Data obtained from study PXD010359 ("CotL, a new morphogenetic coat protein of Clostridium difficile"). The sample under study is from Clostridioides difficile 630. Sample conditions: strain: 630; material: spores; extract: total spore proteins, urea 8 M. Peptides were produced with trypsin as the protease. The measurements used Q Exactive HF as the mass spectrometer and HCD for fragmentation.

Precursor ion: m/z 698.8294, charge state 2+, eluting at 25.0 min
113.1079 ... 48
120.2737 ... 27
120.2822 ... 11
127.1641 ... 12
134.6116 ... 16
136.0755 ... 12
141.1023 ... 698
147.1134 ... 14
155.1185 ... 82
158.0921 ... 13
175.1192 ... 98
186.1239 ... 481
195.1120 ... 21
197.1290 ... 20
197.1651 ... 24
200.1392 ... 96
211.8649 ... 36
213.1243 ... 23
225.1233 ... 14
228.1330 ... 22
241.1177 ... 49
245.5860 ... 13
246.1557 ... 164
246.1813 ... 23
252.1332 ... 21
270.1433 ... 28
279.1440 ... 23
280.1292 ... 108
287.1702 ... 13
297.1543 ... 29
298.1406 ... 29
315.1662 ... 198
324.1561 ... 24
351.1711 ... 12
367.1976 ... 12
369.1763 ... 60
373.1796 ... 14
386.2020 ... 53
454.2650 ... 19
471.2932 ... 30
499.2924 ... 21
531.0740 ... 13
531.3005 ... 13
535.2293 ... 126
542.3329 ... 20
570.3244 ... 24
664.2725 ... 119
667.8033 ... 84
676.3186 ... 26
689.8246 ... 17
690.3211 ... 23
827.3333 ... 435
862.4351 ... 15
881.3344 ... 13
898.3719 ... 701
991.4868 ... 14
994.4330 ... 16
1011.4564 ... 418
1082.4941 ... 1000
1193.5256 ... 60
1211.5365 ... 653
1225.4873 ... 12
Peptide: (+57.02)-KEALAYEC(+57.02)EAR
Posterior probability: 55%
Other contenders: K(+57.02)EALAYEC(+57.02)EAR - 35%
Protein match: Uncharacterized protein (CD630_15810, Q186D6); Location: 84-94; Species: Clostridioides difficile
Identified fragments for the first candidate:
113.1079 ... 48 ?
120.2737 ... 27 ?
120.2822 ... 11 ?
127.1641 ... 12 ?
134.6116 ... 16 ?
136.0755 ... 12 Imm-Y
141.1023 ... 698 ?
147.1134 ... 14 ?
155.1185 ... 82 ?
158.0921 ... 13 y(1)-NH3
175.1192 ... 98 y(1)
186.1239 ... 481 b(1)
195.1120 ... 21 ?
197.1290 ... 20 ?
197.1651 ... 24 ?
200.1392 ... 96 ?
211.8649 ... 36 ?
213.1243 ... 23 ?
225.1233 ... 14 ?
228.1330 ... 22 ?
241.1177 ... 49 ?
245.5860 ... 13 ?
246.1557 ... 164 y(2)
246.1813 ... 23 ?
252.1332 ... 21 ?
270.1433 ... 28 ?
279.1440 ... 23 ?
280.1292 ... 108 ?
287.1702 ... 13 a(2)
297.1543 ... 29 b(2)-H2O
298.1406 ... 29 b(2)-NH3
315.1662 ... 198 b(2)
324.1561 ... 24 ?
351.1711 ... 12 ?
367.1976 ... 12 b(6)++
369.1763 ... 60 b(3)-NH3
373.1796 ... 14 ?
386.2020 ... 53 b(3)
454.2650 ... 19 ?
471.2932 ... 30 a(4)
499.2924 ... 21 b(4)
531.0740 ... 13 ?
531.3005 ... 13 ?
535.2293 ... 126 y(4)
542.3329 ... 20 a(5)
570.3244 ... 24 b(5)
664.2725 ... 119 y(5)
667.8033 ... 84 ?
676.3186 ... 26 ?
689.8246 ... 17 p-H2O++
690.3211 ... 23 p-NH3++
827.3333 ... 435 y(6)
862.4351 ... 15 b(7)
881.3344 ... 13 ?
898.3719 ... 701 y(7)
991.4868 ... 14 ?
994.4330 ... 16 y(8)-NH3
1011.4564 ... 418 y(8)
1082.4941 ... 1000 y(9)
1193.5256 ... 60 y(10)-H2O
1211.5365 ... 653 y(10)
1225.4873 ... 12 ?